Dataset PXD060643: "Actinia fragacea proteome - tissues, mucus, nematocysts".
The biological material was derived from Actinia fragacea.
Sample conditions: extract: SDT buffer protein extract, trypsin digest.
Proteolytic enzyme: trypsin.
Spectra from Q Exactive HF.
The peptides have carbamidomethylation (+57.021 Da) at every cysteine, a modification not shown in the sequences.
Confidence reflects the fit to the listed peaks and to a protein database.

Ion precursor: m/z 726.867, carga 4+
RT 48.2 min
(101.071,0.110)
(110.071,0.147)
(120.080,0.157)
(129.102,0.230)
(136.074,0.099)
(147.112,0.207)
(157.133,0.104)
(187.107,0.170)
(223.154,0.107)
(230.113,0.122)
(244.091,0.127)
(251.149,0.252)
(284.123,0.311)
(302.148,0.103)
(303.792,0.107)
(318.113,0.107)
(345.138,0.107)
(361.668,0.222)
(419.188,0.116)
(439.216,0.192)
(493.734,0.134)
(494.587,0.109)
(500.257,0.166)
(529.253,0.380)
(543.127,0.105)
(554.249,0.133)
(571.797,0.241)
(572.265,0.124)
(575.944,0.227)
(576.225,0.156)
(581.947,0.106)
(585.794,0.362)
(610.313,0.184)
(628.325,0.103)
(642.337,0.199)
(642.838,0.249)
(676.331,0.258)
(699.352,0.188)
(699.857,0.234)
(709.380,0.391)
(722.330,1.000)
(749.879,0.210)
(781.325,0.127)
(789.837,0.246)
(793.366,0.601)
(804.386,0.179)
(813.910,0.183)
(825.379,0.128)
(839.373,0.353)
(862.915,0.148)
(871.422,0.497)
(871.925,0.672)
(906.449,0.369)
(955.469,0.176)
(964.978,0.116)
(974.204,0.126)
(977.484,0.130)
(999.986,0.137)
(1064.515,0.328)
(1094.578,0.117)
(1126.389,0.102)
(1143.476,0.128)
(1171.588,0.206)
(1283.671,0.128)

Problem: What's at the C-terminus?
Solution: Lysine [K].

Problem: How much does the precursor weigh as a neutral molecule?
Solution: 2903.439 Da, obtained as 4 × (m/z − 1.00728).

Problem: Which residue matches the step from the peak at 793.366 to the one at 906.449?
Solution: The observed gap, 113.083, agrees with the residue mass of leucine or isoleucine (L/I), 113.084.

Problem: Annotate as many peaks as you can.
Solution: 101.071 is immonium Q | 110.071 is immonium H | 120.080 is b3-18^2 | 129.102 is y1-18 | 136.074 is immonium Y | 147.112 is y1 | 187.107 is VS internal | 230.113 is TQ internal | 244.091 is QD internal | 284.123 is PAD internal | 345.138 is TQD internal | 361.668 is y6^2 | 439.216 is y3 | 493.734 is b9^2 | 500.257 is b14^3 | 529.253 is b10^2 | 576.225 is PADYE internal | 585.794 is b11^2 | 642.337 is b12^2 | 642.838 is b12^2 iso1 | 699.352 is b13^2 | 699.857 is b13^2 iso1 | 722.330 is y6 | 749.879 is b14^2 | 793.366 is y7 | 813.910 is b15^2 | 862.915 is b16-17^2 | 871.422 is b16^2 | 871.925 is b16^2 iso1 | 906.449 is y8 | 955.469 is b18-18^2 | 977.484 is y9 | 999.986 is b19^2 | 1064.515 is y10 | 1283.671 is b12

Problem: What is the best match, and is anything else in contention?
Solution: KGATTFEHNAILNTQDVSAIAPADYEK
ID confidence: very high